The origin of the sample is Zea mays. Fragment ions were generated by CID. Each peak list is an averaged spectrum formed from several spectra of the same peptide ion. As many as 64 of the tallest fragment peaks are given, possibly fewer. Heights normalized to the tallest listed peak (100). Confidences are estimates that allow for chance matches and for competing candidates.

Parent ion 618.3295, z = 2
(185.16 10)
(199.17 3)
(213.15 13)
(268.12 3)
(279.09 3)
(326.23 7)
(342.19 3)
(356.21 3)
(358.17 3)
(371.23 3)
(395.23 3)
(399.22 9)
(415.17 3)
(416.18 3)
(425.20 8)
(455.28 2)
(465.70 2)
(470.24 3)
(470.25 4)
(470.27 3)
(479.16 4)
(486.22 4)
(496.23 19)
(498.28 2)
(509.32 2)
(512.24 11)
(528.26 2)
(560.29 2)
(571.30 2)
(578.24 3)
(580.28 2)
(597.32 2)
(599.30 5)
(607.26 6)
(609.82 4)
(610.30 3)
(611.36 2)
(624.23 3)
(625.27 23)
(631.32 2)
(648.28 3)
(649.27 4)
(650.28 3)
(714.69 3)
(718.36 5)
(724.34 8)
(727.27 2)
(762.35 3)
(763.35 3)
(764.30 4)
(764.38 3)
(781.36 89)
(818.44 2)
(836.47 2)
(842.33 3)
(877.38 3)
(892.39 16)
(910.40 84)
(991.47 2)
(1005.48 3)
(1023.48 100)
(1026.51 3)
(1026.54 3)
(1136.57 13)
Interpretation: VLLEGVEAYDK (confidence 99%)
Modified residues: none | Monoisotopic mass: 1234.6445 Da | Explained intensity: 80%
Assignments:
(185.16 10) = a2+
(199.17 3) = n/a
(213.15 13) = b2+
(268.12 3) = n/a
(279.09 3) = internal-YD
(326.23 7) = b3+
(342.19 3) = n/a
(356.21 3) = internal-LLE
(358.17 3) = n/a
(371.23 3) = n/a
(395.23 3) = n/a
(399.22 9) = internal-LEGV
(415.17 3) = internal-EGVE
(416.18 3) = n/a
(425.20 8) = y3+
(455.28 2) = b4+
(465.70 2) = n/a
(470.24 3) = n/a
(470.25 4) = n/a
(470.27 3) = n/a
(479.16 4) = internal-EAYD
(486.22 4) = n/a
(496.23 19) = y4+
(498.28 2) = n/a
(509.32 2) = n/a
(512.24 11) = y9++
(528.26 2) = n/a
(560.29 2) = y10-NH3++
(571.30 2) = n/a
(578.24 3) = n/a
(580.28 2) = n/a
(597.32 2) = n/a
(599.30 5) = n/a
(607.26 6) = y5-H2O+
(609.82 4) = parent-NH3++
(610.30 3) = n/a
(611.36 2) = b6+
(624.23 3) = n/a
(625.27 23) = y5+
(631.32 2) = n/a
(648.28 3) = n/a
(649.27 4) = n/a
(650.28 3) = n/a
(714.69 3) = n/a
(718.36 5) = n/a
(724.34 8) = y6+
(727.27 2) = n/a
(762.35 3) = n/a
(763.35 3) = y7-H2O+
(764.30 4) = n/a
(764.38 3) = n/a
(781.36 89) = y7+
(818.44 2) = n/a
(836.47 2) = n/a
(842.33 3) = n/a
(877.38 3) = n/a
(892.39 16) = y8-H2O+
(910.40 84) = y8+
(991.47 2) = n/a
(1005.48 3) = y9-H2O+
(1023.48 100) = y9+
(1026.51 3) = n/a
(1026.54 3) = n/a
(1136.57 13) = y10+